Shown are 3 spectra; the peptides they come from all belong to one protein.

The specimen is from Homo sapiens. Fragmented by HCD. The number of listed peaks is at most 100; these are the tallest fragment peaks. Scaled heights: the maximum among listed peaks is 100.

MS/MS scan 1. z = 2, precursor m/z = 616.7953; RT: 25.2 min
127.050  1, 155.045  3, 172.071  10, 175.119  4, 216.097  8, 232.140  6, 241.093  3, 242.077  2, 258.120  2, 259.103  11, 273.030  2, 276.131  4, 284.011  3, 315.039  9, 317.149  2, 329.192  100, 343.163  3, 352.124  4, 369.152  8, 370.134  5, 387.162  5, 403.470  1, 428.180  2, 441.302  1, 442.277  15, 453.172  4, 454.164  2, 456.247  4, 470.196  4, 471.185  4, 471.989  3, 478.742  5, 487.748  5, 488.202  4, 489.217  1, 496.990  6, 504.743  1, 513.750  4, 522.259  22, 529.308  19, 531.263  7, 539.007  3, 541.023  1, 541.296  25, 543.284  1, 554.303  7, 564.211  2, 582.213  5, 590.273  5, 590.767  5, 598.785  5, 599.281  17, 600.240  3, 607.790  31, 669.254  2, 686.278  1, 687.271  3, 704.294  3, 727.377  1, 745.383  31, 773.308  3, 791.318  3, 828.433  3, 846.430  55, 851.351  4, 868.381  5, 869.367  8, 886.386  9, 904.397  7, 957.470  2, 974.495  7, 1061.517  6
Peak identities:
y1+ 175.119
y2+ 232.140
y3+ 329.192
y4+ 442.277
y5+ 529.308
y7+ 745.383
y8+ 846.430
y9+ 974.495
y9++ 487.748
y10+ 1061.517
y10++ 531.263
b2+ 172.071
b3+ 259.103
b4+ 387.162
b8+ 791.318
b9+ 904.397
y7-H2O+ 727.377
y9-NH3+ 957.470
y9-H2O++ 478.742
y10-H2O++ 522.259
b2-NH3+ 155.045
b3-H2O+ 241.093
b3-NH3+ 242.077
b4-H2O+ 369.152
b4-NH3+ 370.134
b5-H2O+ 470.196
b5-NH3+ 471.185
b7-H2O+ 686.278
b8-H2O+ 773.308
b9-H2O+ 886.386
p-H2O++ 607.790
internal SQ 216.097
Top candidate: GNSQTESSLPGR
Reliability: confident
Other contenders: -

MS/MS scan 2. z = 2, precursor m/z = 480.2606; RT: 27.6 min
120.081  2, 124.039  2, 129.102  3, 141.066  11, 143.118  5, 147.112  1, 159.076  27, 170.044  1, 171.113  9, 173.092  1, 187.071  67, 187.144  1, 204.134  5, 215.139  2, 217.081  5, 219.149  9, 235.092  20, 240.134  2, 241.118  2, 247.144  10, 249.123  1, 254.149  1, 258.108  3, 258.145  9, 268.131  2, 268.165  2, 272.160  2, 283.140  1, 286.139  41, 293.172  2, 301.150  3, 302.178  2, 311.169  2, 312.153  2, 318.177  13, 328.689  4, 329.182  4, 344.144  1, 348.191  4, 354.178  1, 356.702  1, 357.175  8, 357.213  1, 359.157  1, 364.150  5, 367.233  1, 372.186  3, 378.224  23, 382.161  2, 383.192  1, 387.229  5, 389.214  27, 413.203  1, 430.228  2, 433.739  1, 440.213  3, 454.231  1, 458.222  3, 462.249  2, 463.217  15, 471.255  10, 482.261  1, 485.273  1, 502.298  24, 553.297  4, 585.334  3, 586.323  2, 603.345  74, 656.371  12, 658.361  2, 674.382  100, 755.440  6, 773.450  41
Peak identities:
y1+ 147.112
y2+ 204.134
y3+ 318.177
y4+ 389.214
y5+ 502.298
y6+ 603.345
y6++ 302.178
y7+ 674.382
y8+ 773.450
y8++ 387.229
b2+ 187.071
b3+ 286.139
b4+ 357.175
b5+ 458.222
y1-H2O+ 129.102
y3-NH3+ 301.150
y4-NH3+ 372.186
y5-NH3+ 485.273
y6-H2O+ 585.334
y6-NH3+ 586.323
y6-H2O++ 293.172
y7-H2O+ 656.371
y7-H2O++ 328.689
y7-NH3++ 329.182
y8-H2O+ 755.440
y8-H2O++ 378.224
b3-H2O+ 268.131
b5-H2O+ 440.213
b6-H2O+ 553.297
a2+ 159.076
a3+ 258.145
a5+ 430.228
p-H2O++ 471.255
internal VA-CO 143.118
internal VA 171.113
internal AT 173.092
internal TI-CO 187.144
internal TI 215.139
internal VAT-H2O 254.149
internal VAT 272.160
internal ATIA 357.213
Top candidate: GEVATIANGK
Reliability: confident
Other contenders: -

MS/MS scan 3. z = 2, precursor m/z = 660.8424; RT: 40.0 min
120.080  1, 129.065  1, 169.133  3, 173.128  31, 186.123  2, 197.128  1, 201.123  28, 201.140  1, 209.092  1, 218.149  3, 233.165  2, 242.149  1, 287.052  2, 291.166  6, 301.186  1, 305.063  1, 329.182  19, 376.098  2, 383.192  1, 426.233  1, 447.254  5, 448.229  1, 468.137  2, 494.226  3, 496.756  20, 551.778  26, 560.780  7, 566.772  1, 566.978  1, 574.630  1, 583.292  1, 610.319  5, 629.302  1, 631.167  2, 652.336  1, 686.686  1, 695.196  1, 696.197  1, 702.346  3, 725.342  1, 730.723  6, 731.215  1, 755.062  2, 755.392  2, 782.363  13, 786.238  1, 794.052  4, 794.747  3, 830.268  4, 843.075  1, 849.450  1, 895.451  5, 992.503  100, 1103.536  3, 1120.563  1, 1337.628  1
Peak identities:
y3+ 291.166
y5+ 447.254
y6+ 610.319
y7+ 725.342
y8+ 782.363
y9+ 895.451
y9++ 448.229
y10+ 992.503
y10++ 496.756
y11+ 1120.563
y11++ 560.780
b2+ 201.123
b3+ 329.182
b4+ 426.233
y11-NH3+ 1103.536
y11-H2O++ 551.778
a2+ 173.128
a3+ 301.186
p-NH3++ 652.336
internal LQ 242.149
internal PLGD 383.192
Top candidate: SLQPLGDYGVGSK
Reliability: confident
Other contenders: -

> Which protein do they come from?
C-Jun-amino-terminal kinase-interacting protein 3 (MAPK8IP3, Q9UPT6).

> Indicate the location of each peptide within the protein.
GNSQTESSLPGR (189-200), SLQPLGDYGVGSK (291-303), GEVATIANGK (876-885).

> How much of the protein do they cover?
The covered part amounts to 35 of 1336 residues (3%).